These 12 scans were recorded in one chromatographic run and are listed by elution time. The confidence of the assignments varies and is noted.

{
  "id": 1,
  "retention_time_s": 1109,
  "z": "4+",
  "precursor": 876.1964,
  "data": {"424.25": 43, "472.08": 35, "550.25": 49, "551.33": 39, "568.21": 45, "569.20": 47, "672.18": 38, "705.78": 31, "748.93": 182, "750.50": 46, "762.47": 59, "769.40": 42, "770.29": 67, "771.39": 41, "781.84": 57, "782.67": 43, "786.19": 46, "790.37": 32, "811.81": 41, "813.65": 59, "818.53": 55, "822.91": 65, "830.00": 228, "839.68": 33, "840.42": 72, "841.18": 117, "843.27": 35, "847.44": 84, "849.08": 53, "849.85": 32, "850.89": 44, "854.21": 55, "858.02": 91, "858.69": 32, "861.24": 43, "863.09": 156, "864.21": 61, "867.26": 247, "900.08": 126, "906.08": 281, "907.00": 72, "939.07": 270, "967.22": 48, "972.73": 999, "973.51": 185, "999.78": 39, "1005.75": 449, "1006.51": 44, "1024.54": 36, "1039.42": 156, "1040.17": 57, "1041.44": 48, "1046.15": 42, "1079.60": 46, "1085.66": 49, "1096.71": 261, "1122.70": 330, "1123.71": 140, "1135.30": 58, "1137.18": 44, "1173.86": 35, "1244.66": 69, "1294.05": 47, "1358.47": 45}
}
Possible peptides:
  VDGNTVTVEVGSVPHPMLEEHHIAWIYLETK as its M+1 isotope	99%
Chemical formula: C158H242N40O48S; Source protein: Desulfoferrodoxin (B2M23_07390, A0AAC9QT20); Neutral mass: 3500.756 Da (M+1 peak)
Identified fragments:
y18³⁺: 748.93
b8-NH3: 769.40
y21³⁺: 830.00
y22³⁺: 863.09
y23³⁺: 906.08
y24³⁺: 939.07
y25³⁺ or b19-H2O²⁺: 972.73
y16²⁺ or y26³⁺: 1005.75
y27³⁺: 1039.42
b20²⁺: 1046.15
y29³⁺: 1096.71
y18²⁺: 1122.70

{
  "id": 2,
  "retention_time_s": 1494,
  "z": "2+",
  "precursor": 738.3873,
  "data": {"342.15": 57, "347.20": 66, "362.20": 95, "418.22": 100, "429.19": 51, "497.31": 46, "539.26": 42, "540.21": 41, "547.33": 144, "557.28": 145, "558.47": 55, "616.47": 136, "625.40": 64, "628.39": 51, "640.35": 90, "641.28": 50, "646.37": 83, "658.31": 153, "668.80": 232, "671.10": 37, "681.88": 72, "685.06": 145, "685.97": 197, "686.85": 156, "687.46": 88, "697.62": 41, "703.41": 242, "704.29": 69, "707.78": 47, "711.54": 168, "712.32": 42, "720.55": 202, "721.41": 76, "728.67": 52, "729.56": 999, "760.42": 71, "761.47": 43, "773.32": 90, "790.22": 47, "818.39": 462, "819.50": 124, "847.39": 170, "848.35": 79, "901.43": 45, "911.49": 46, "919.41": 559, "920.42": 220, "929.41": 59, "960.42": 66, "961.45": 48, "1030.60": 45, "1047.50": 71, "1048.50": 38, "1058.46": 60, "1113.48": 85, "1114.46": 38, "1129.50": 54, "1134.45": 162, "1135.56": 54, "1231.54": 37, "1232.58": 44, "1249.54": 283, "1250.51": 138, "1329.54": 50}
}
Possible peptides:
  ILDSQTN(deam)GVEATVK	99%
Chemical formula: C62H106N16O25; Source protein: Lipoprotein (B2M23_17545, A0AAC9W4I9); Neutral mass: 1474.760 Da
Identified fragments:
b3: 342.15
y3: 347.20
y4: 418.22
b4: 429.19
b5-H2O: 539.26
y5: 547.33
b5: 557.28
b5 13C: 558.47
y12-H2O²⁺: 616.47
y12²⁺: 625.40
y6-H2O: 628.39
b6-H2O: 640.35
y6: 646.37
b6: 658.31
y13²⁺: 681.88
y7: 703.41
y7 13C: 704.29
p-H2O²⁺: 729.56
b7: 773.32
y8: 818.39
y8 13C: 819.50
b9-H2O: 911.49
y9: 919.41
y9 13C: 920.42
b9: 929.41
y10: 1047.50
y10 13C: 1048.50
b10: 1058.46
b11: 1129.50
y11: 1134.45
y11 13C: 1135.56
y12-H2O: 1231.54
y12-NH3: 1232.58
y12: 1249.54
y12 13C: 1250.51
b13: 1329.54

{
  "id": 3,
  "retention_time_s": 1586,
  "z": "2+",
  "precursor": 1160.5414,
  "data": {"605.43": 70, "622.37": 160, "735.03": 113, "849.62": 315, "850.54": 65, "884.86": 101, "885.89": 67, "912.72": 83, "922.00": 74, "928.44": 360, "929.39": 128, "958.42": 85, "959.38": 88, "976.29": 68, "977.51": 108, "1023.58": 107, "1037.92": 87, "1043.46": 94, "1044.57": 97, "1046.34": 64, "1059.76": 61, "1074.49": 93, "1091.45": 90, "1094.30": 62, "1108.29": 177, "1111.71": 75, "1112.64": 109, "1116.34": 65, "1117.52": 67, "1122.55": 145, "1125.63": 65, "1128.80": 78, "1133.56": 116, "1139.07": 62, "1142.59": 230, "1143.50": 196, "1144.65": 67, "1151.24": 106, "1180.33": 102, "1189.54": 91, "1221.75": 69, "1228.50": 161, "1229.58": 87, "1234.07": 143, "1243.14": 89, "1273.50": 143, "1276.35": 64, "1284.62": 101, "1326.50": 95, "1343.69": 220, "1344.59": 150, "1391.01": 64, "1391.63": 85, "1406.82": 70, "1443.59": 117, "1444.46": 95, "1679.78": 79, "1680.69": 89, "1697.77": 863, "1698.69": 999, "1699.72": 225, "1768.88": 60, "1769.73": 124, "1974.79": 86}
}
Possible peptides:
  LC(cam)NYAPGTVDGQDGPETQAAVR as its M+1 isotope	90%
Chemical formula: C96H151N29O36S; Source protein: Zinc D-Ala-D-Ala carboxypeptidase (B2M23_00665, A0AAC9W0R8); Neutral mass: 2319.068 Da (M+1 peak)
Identified fragments:
b5-NH3: 605.43
b5: 622.37
y17²⁺: 849.62
y18²⁺: 884.86
y9: 928.44
y9 13C: 929.39
b9-H2O: 958.42
b9-NH3: 959.38
b9: 976.29
y20²⁺: 1023.58
y10: 1043.46
b10-NH3: 1074.49
b10: 1091.45
p-H2O²⁺: 1151.24
y12: 1228.50
y12 13C: 1229.58
b12: 1276.35
y13-NH3: 1326.50
y13: 1343.69
y13 13C: 1344.59
b13: 1391.63
y17-H2O: 1679.78
y17-H2O 13C: 1680.69
y17: 1697.77
y17 13C: 1698.69
y18: 1768.88
b19: 1974.79

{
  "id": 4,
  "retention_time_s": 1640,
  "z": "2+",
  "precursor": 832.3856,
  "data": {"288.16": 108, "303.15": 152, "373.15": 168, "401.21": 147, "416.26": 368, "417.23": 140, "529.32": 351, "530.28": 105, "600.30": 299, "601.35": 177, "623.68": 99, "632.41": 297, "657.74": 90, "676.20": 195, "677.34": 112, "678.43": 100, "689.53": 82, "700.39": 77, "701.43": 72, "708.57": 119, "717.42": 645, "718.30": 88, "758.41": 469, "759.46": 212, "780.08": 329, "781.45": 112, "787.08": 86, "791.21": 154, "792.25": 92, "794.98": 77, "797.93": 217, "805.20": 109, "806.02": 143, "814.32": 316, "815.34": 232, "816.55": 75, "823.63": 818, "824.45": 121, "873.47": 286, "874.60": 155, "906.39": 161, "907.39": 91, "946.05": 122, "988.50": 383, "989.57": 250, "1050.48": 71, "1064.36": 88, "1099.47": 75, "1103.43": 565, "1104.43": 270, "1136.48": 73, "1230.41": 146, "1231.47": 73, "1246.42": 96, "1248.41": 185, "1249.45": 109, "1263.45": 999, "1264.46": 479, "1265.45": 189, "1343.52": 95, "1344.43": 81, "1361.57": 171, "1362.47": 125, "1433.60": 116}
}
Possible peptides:
  TEGIC(cam)DN(deam)DGTALIQR	99%
Chemical formula: C66H110N20O28S; Source protein: Adenylate kinase (adk, A0AAC9QT25); Neutral mass: 1662.757 Da
Identified fragments:
b3: 288.16
y2: 303.15
a4: 373.15
b4: 401.21
y3: 416.26
y3 13C: 417.23
y4: 529.32
y4 13C: 530.28
y5: 600.30
y11²⁺: 632.41
b6: 676.20
b6 13C: 677.34
y6: 701.43
y13²⁺: 717.42
y7: 758.41
y7 13C: 759.46
b7: 791.21
b7 13C: 792.25
p-H2O²⁺: 823.63
y8: 873.47
y8 13C: 874.60
b8: 906.39
b8 13C: 907.39
y9: 988.50
y9 13C: 989.57
b10: 1064.36
y10: 1103.43
y10 13C: 1104.43
b12-H2O: 1230.41
b12: 1248.41
b12 13C: 1249.45
y11: 1263.45
y11 13C: 1264.46
b13-H2O: 1343.52
b13-H2O 13C: 1344.43
b13: 1361.57
b13 13C: 1362.47
y13: 1433.60

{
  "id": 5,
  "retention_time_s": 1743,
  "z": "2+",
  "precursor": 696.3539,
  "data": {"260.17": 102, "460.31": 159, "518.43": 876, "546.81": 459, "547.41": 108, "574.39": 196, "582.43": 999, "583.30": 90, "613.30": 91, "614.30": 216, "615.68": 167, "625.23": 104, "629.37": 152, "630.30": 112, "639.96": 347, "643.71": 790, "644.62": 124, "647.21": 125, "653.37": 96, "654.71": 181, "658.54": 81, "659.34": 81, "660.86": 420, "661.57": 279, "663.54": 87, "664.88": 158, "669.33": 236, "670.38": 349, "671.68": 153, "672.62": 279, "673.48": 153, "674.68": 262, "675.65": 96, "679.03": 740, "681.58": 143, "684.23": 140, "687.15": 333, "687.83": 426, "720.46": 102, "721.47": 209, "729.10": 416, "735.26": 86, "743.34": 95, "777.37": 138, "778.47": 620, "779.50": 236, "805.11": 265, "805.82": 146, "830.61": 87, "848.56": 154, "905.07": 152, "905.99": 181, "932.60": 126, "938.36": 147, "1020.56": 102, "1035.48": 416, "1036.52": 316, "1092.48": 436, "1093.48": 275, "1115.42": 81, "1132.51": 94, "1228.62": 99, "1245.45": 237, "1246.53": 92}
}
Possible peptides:
  LN(deam)AGPC(cam)GFNTVIK	98%
Chemical formula: C61H98N16O19S; Source protein: Uncharacterized protein (B2M23_18505, A0AAC9QYF8); Neutral mass: 1390.693 Da
Identified fragments:
y2: 260.17
y4: 460.31
y9²⁺: 518.43
y10²⁺: 546.81
y5: 574.39
y11²⁺: 582.43
b6: 614.30
y12²⁺: 639.96
b7-H2O: 653.37
p-H2O²⁺: 687.15
y6: 721.47
y7: 778.47
y7 13C: 779.50
y8: 938.36
y9: 1035.48
y9 13C: 1036.52
y10: 1092.48
y10 13C: 1093.48
b11-NH3: 1115.42
b11: 1132.51
b12-NH3: 1228.62
b12: 1245.45
b12 13C: 1246.53

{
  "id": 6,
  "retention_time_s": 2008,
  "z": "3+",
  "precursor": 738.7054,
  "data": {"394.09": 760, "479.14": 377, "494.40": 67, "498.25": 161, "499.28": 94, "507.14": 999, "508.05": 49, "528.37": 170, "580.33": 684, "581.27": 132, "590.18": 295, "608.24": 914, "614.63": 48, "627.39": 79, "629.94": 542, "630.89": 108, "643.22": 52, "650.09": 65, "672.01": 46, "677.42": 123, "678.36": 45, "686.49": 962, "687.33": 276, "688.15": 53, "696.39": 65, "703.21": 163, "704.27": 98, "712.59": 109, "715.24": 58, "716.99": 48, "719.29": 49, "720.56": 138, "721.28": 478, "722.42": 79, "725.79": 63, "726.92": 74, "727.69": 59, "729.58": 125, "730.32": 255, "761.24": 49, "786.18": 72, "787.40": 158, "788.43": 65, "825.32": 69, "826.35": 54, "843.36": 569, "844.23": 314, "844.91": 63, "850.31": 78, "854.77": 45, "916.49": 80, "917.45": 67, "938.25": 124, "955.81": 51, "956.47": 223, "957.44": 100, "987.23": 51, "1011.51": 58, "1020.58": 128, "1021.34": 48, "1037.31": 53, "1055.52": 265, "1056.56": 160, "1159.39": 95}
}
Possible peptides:
  IDAEVDTVIVN(deam)GAEC(cam)EPLLR	95%
Chemical formula: C94H156N24O35S; Neutral mass: 2213.094 Da
Identified fragments:
y6²⁺: 394.09
y8²⁺: 494.40
y4: 498.25
b10²⁺ or b5: 528.37
y10²⁺: 580.33
y5: 627.39
y11²⁺: 629.94
b6: 643.22
y12-H2O²⁺: 677.42
y12²⁺: 686.49
y6: 787.40
y6 13C: 788.43
b8-H2O: 825.32
b8: 843.36
b8 13C: 844.23
y7: 916.49
b9: 956.47
b9 13C: 957.44
b19-H2O²⁺: 1011.51
b19²⁺: 1020.58
b10: 1055.52
b10 13C: 1056.56
y10: 1159.39

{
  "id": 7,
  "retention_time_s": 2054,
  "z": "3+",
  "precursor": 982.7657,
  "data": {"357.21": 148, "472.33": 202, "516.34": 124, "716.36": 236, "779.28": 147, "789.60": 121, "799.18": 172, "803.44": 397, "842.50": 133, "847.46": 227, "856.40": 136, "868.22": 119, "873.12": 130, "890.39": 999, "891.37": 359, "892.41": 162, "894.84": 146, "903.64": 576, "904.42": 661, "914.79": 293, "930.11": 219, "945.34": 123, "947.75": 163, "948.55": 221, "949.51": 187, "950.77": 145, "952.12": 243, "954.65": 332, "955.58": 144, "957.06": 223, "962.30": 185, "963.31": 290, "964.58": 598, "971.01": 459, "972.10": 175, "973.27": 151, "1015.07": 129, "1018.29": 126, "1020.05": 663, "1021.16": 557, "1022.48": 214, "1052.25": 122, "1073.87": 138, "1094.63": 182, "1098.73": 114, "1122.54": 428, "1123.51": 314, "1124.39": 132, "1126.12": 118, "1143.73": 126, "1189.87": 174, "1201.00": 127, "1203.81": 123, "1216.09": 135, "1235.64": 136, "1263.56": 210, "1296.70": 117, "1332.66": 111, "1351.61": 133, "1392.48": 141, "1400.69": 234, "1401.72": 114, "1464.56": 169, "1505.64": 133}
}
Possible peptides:
  SLEWQN(deam)GSDTGSSPYTITMSSDEDPLK	90%
  SLEWQ(deam)NGSDTGSSPYTITMSSDEDPLK	5%
Chemical formula: C124H188N30O51S; Source protein: Chitobiase/beta-hexosaminidase C-terminal domain-containing protein (B2M23_13975, A0AAC9QVM3); Neutral mass: 2945.275 Da
Identified fragments (top candidate):
y3: 357.21
y4: 472.33
b4: 516.34
y6: 716.36
y14²⁺: 799.18
y7: 803.44
y15²⁺: 842.50
b16-H2O²⁺: 847.46
b16²⁺: 856.40
y8: 890.39
y8 13C: 891.37
y17²⁺: 914.79
b18-H2O²⁺: 954.65
b18²⁺: 963.31
b19-H2O²⁺: 1020.05
y19²⁺: 1022.48
y21²⁺: 1094.63
y10: 1122.54
y10 13C: 1123.51
y23²⁺: 1216.09
y11: 1235.64
b12: 1263.56
b26²⁺: 1400.69

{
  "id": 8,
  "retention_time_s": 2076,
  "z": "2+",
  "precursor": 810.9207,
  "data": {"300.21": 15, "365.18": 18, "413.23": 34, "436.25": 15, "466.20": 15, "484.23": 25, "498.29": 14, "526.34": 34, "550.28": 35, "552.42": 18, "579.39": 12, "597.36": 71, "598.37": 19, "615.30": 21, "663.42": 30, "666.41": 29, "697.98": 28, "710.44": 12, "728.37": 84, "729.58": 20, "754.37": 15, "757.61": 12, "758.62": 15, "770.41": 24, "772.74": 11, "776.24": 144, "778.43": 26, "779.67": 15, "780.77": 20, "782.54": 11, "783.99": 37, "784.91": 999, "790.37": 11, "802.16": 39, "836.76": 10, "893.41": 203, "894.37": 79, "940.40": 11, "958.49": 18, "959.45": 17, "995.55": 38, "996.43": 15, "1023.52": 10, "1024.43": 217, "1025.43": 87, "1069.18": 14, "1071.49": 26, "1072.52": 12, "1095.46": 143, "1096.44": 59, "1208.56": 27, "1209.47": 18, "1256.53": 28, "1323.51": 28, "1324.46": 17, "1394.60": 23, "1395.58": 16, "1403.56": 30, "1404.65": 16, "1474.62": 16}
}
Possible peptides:
  ILADLAMN(deam)DINAFAK	98%
Chemical formula: C72H117N17O23S; Source protein: Large ribosomal subunit protein bL20 (rplT, A0A0U2WUP4); Neutral mass: 1619.827 Da
Identified fragments:
y3: 365.18
b4: 413.23
y4: 436.25
b5: 526.34
y5: 550.28
b6: 597.36
b6 13C: 598.37
y6: 663.42
y13²⁺: 697.98
b7: 728.37
y7: 778.43
y8: 893.41
y8 13C: 894.37
y9: 1024.43
y9 13C: 1025.43
b10: 1071.49
b10 13C: 1072.52
y10: 1095.46
y10 13C: 1096.44
y11: 1208.56
y11 13C: 1209.47
b12: 1256.53
y12: 1323.51
y12 13C: 1324.46
y13: 1394.60
y13 13C: 1395.58
b13: 1403.56
b13 13C: 1404.65

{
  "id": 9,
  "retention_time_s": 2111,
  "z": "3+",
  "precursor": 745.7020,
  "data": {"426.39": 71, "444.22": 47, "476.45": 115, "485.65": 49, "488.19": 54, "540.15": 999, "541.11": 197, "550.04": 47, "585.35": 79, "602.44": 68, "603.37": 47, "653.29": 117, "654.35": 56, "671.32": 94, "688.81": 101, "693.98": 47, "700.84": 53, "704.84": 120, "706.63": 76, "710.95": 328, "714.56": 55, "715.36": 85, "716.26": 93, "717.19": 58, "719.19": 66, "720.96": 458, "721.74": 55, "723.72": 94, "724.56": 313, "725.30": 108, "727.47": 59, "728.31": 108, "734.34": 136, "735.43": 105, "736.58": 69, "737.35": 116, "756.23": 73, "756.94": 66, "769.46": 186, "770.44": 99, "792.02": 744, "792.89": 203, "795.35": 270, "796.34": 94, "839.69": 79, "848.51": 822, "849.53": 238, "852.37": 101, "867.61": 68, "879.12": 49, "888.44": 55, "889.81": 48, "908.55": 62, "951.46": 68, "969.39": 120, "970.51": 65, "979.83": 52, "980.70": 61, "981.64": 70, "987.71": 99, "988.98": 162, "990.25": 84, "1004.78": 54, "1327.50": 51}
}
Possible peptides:
  VC(cam)PVEAITVEN(deam)NLAAIDYDK	50%
  VC(cam)PVEAITVENN(deam)LAAIDYDK	35%
Source protein: Ion-translocating oxidoreductase complex subunit B (rnfB, A0AAC9QY06); Neutral mass: 2234.084 Da
Identified fragments (top candidate):
y4: 540.15
y4 13C: 541.11
b10²⁺: 550.04
b5: 585.35
y5: 653.29
y5 13C: 654.35
b13²⁺: 720.96
y6: 724.56
y13²⁺: 734.34
b7: 769.46
b7 13C: 770.44
b15²⁺: 792.02
y7: 795.35
y7 13C: 796.34
b16²⁺: 848.51
b8-H2O: 852.37
y8: 908.55
b9-H2O: 951.46
b9: 969.39
b9 13C: 970.51
b18²⁺: 987.71
y18²⁺: 988.98
b12: 1327.50

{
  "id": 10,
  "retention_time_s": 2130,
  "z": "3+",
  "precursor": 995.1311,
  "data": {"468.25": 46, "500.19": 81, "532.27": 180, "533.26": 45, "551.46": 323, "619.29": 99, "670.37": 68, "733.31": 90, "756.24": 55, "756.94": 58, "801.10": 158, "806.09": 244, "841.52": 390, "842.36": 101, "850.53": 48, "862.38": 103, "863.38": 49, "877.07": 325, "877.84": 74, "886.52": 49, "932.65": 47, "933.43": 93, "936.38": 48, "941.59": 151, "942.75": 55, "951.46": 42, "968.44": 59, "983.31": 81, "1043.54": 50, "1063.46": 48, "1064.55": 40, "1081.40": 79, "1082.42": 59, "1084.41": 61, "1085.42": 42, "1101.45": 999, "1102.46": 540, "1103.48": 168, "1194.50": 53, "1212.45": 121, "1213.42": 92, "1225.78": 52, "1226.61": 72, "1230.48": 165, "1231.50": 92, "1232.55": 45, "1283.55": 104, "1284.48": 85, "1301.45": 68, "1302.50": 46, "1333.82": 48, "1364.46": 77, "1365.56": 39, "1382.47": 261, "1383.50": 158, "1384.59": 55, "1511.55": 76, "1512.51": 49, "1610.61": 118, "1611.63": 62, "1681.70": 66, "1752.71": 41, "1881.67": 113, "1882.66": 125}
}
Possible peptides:
  SASAYETEELMAVEVAAEPAAENSPM(ox)LR as its M+1 isotope	99%
Chemical formula: C125H200N32O48S2; Source protein: Peptidase S8/S53 domain-containing protein (B2M23_13750, A0AAC9QW08); Neutral mass: 2982.371 Da (M+1 peak)
Identified fragments:
y4: 532.27
y4 13C: 533.26
y10²⁺: 551.46
y5: 619.29
y6: 733.31
b14²⁺: 756.24
y15²⁺: 801.10
b15²⁺: 806.09
b16²⁺: 841.52
y16²⁺: 850.53
y7: 862.38
y7 13C: 863.38
b17²⁺: 877.07
y8: 933.43
b18²⁺: 941.59
y18²⁺: 951.46
b9: 968.44
b10: 1081.40
b10 13C: 1082.42
y10-NH3: 1084.41
y10-NH3 13C: 1085.42
y10: 1101.45
y10 13C: 1102.46
b11-H2O: 1194.50
b11: 1212.45
b11 13C: 1213.42
y11: 1230.48
y11 13C: 1231.50
b12 or y12-H2O: 1283.55
y12: 1301.45
y12 13C: 1302.50
y24²⁺: 1333.82
b13-H2O: 1364.46
b13-H2O 13C: 1365.56
b13: 1382.47
b13 13C: 1383.50
b14: 1511.55
b14 13C: 1512.51
b15: 1610.61
b15 13C: 1611.63
b16: 1681.70
b17: 1752.71
b18: 1881.67
b18 13C: 1882.66

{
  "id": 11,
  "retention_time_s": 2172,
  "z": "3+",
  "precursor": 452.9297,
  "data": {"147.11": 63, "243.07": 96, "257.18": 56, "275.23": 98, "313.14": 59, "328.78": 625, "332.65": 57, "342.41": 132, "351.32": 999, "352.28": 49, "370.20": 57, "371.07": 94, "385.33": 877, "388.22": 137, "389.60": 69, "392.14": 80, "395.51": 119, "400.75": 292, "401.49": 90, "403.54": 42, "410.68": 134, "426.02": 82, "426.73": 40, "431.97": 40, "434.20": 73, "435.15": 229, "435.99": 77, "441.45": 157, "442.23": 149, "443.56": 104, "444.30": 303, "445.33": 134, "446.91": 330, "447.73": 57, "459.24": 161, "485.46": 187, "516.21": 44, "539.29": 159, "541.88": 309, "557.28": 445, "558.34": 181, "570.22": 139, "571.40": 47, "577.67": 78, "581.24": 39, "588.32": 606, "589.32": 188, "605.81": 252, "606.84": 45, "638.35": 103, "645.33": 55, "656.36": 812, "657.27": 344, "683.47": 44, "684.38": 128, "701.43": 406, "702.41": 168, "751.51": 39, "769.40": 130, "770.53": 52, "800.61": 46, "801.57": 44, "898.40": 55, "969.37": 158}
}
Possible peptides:
  AN(deam)GSLLVLEALQK	95%
Chemical formula: C60H105N15O20; Neutral mass: 1355.767 Da
Identified fragments:
y1: 147.11
y2-H2O: 257.18
y2: 275.23
b4-H2O: 313.14
b7²⁺: 328.78
y6-H2O²⁺: 342.41
y6²⁺: 351.32
y3-H2O: 370.20
b8²⁺: 385.33
y3: 388.22
y7²⁺: 400.75
b5: 444.30
p-H2O³⁺: 446.91
y4: 459.24
b10²⁺: 485.46
b6-H2O: 539.29
b11²⁺: 541.88
b6 or y10²⁺: 557.28
y5-H2O: 570.22
y5-H2O 13C: 571.40
y5: 588.32
y5 13C: 589.32
b12²⁺: 605.81
b7-H2O: 638.35
b7: 656.36
b7 13C: 657.27
y6-NH3: 684.38
y6: 701.43
y6 13C: 702.41
b8-H2O: 751.51
b8: 769.40
b8 13C: 770.53
y7: 800.61
b9: 898.40
b10: 969.37

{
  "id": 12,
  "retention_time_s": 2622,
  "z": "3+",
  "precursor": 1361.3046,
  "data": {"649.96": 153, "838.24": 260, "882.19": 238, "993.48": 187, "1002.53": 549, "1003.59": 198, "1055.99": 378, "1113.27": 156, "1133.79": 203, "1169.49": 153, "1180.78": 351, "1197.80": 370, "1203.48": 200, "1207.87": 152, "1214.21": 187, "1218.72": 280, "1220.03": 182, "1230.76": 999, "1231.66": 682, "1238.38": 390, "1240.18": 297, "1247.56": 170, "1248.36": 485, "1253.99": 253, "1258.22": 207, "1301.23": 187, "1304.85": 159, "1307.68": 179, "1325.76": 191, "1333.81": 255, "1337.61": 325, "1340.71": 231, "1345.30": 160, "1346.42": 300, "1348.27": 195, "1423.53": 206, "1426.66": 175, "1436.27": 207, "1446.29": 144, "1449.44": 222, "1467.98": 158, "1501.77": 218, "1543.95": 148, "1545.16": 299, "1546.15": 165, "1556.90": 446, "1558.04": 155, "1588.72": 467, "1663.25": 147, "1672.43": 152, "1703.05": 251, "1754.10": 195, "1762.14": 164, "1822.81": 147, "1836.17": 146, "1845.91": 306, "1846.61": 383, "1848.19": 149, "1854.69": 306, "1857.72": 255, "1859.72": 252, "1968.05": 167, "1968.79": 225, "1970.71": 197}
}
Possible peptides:
  DEALENFSSSLDDYTGLLSDFSSENNPMPASFIIQVK as its M+1 isotope	65%
  DEALENFSSSLDDYTGLLSDFSSENN(deam)PMPASFIIQVK	15%
  DEALENFSSSLDDYTGLLSDFSSEN(deam)NPMPASFIIQVK	10%
Neutral mass: 4080.892 Da (M+1 peak)
Identified fragments (top candidate):
b9: 993.48
y9: 1002.53
y9 13C: 1003.59
y19²⁺: 1055.99
y10: 1133.79
y21²⁺: 1169.49
y22²⁺: 1197.80
y11: 1230.76
y11 13C: 1231.66
b23-H2O²⁺: 1238.38
b23²⁺: 1247.56
y23²⁺: 1248.36
b13: 1423.53
y28²⁺: 1545.16
b29²⁺ or y29²⁺: 1588.72
b34²⁺: 1854.69
b17: 1857.72
b36²⁺: 1968.05
b18: 1970.71

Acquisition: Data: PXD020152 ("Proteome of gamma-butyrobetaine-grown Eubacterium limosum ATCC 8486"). Species: Eubacterium limosum. Cells lysed (RIPA, urea/thiourea), TCA precipitated, reduced, alkylated, trypsin digested; online 2D LC (high-pH C18 in 8 fractions, then low-pH C18) on Orbitrap Fusion, data-dependent MS/MS. The sample: strain: ATCC 8486; genome: CP019962.1; material: cells; treatment: gamma-butyrobetaine as growth substrate; dose: 50 mM; medium: defined anaerobic low salt medium. Cleaved with trypsin. Analysis was carried out on Orbitrap Fusion. Fragments were measured at unit resolution, so match them within 0.5 m/z.